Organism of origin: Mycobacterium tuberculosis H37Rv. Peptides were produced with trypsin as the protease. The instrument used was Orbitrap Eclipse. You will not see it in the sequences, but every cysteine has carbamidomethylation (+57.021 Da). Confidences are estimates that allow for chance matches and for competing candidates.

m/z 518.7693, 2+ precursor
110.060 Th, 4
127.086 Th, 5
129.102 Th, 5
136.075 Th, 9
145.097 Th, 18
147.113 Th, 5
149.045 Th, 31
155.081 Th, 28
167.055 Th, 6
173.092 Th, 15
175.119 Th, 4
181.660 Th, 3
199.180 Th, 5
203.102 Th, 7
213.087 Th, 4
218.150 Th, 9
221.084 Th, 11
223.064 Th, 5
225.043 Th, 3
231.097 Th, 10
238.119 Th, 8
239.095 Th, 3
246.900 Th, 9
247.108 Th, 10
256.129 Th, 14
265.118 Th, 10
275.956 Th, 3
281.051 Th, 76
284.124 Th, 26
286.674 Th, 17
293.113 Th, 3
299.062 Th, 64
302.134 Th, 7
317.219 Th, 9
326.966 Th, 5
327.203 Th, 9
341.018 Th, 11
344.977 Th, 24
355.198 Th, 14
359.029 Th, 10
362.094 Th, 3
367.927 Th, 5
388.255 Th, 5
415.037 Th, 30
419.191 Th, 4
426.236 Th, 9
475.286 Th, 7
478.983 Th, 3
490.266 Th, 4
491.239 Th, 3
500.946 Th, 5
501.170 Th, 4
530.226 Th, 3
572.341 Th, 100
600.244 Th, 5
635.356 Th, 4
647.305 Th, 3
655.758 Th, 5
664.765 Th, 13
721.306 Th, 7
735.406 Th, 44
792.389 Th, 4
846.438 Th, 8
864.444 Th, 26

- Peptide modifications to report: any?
  No modifications to list.

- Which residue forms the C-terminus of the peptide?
  K (lysine).

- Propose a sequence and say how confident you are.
  ATEYPSAVAK (0.99)

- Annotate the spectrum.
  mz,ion
129.102,y1-H2O
136.075,Imm-Y
145.097,a2
147.113,y1
155.081,b2-H2O
173.092,b2
203.102,internal-TE-CO
213.087,internal-TE-H2O
218.150,y2
231.097,internal-TE
238.119,internal-PSA-H2O
256.129,internal-PSA
265.118,internal-EY-CO
284.124,b3-H2O
286.674,y6++
293.113,internal-EY
302.134,b3
317.219,y3
355.198,internal-PSAV
388.255,y4
419.191,internal-YPSA
426.236,internal-PSAVA
475.286,y5
572.341,y6
735.406,y7
846.438,y8-H2O
864.444,y8